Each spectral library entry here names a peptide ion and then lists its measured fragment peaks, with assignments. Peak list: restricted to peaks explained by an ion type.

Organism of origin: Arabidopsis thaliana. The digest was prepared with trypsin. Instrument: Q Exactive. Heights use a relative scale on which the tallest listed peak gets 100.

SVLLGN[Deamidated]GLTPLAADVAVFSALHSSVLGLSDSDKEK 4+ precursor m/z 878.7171
159.1116/11 <a2>;
171.1116/2 <internal LG>;
183.1479/4 <internal PL-CO>;
187.1065/21 <b2>;
199.1791/4 <internal LL-CO>;
211.1435/3 <internal PL>;
227.1739/3 <internal LL>;
282.1794/4 <b3-H2O>;
286.1375/3 <internal LGN[Deamidated]>;
300.1897/29 <b3>;
343.1588/3 <internal LGN[Deamidated]G>;
353.2161/2 <internal PLAA>;
385.2777/2 <a4>;
387.1846/2 <internal N[Deamidated]GLT>;
404.2480/3 <y3>;
413.2727/4 <b4>;
468.2420/6 <internal PLAAD>;
567.3065/2 <b6-H2O>;
606.3049/5 <y5>;
737.4119/3 <b8-H2O>;
751.3727/5 <y14 2+>;
808.3604/6 <y7>;
838.4589/4 <b9-H2O>;
843.4366/3 <y16 2+>;
856.4725/3 <b9>;
886.1265/29 <y26 3+>;
886.9459/6 <y17 2+>;
919.8082/17 <y27 3+>;
960.4819/19 <y18 2+>;
978.4664/9 <y9>;
1010.0150/16 <y19 2+>;
1033.8604/9 <y31 3+>;
1045.5326/24 <y20 2+>;
1071.5526/3 <y32 3+>;
1095.0664/9 <y21 2+>;
1152.5822/15 <y22 2+>;
1188.1000/23 <y23 2+>;
1214.6173/2 <y24-H2O 2+>;
1223.6171/25 <y24 2+>;
1277.6526/4 <y12>;
1280.1584/8 <y25 2+>;
1320.1832/4 <y26-NH3 2+>;
1328.6876/100 <y26 2+>;
1364.6809/8 <y13>;
1379.2092/19 <y27 2+>;
1501.7354/7 <y14>;
1919.9601/4 <y18>
Chance of being right: 95%

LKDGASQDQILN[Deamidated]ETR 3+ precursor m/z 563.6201
175.1185/15 <y1>;
216.0976/5 <internal SQ>;
242.1861/5 <b2>;
244.0925/8 <internal QD>;
276.1635/24 <y2>;
317.1625/5 <y5 2+>;
331.1237/4 <internal SQD>;
405.2101/26 <y3>;
503.2074/7 <y4-NH3>;
520.2357/82 <y4>;
633.3196/100 <y5>;
700.3604/8 <b7>;
707.3368/33 <b13 2+>;
746.4000/28 <y6>;
815.3862/16 <b8>;
857.4387/7 <y7-NH3>;
943.4415/34 <b9>;
989.5023/7 <y8>;
1056.5330/7 <b10>
Chance of being right: 99%